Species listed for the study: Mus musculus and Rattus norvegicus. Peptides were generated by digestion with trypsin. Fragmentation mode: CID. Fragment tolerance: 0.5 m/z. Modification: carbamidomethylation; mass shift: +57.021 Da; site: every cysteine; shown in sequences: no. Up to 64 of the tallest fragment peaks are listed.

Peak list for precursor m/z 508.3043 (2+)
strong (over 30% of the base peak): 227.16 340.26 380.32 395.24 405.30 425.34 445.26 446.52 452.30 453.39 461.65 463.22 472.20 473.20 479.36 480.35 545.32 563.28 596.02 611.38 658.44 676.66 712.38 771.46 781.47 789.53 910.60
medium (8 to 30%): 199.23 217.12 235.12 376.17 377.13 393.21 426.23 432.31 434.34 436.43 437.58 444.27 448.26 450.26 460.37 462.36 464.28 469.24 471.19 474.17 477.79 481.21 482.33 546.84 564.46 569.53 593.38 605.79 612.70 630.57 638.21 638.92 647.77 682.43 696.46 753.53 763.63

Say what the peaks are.
ion	m/z
y2 +ES	235.12
y4 +AV	405.30
y6 +GT	563.28
y7 +L	676.66
y8 +L	789.53
b2 +IL	227.16
b3 +L	340.26
b4 +L	453.39
b6 +GT	611.38
b7 +A	682.43
b8 +V	781.47
b9 +E	910.60
y2-18	217.12
b6-18	593.38
b8-18	763.63
a2	199.23
y6 isotope	564.46

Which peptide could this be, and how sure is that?
ILLLGTAVES
Estimated probability: 0.99
Not ruled out: nothing close

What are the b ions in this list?
b2, b3, b4, b6, b7, b8 and b9.

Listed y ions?
y2, y4, y6, y7 and y8.

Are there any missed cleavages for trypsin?
No.